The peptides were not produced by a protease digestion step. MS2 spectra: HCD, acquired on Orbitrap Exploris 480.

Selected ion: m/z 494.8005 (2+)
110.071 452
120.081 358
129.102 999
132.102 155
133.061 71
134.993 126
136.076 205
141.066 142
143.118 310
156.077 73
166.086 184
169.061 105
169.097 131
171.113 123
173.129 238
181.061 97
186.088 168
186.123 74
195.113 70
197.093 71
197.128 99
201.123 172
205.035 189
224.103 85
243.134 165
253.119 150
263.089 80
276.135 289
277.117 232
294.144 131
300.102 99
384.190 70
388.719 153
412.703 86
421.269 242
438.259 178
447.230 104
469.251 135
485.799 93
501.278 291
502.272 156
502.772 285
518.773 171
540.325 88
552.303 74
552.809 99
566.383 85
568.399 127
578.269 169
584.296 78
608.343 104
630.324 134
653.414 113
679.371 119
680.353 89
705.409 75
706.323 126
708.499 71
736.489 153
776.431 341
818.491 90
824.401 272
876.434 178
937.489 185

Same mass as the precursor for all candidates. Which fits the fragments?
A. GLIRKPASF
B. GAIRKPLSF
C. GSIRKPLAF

Candidate A, GLIRKPASF.

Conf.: high
What each peak is:
- 120.081: F immonium
- 143.118: a2
- 166.086: y1
- 736.489: b7
- 253.119: y2
- 568.399: b5
- 171.113: b2
- 485.799: prec-H2O²⁺
- 818.491: y7
- 705.409: y6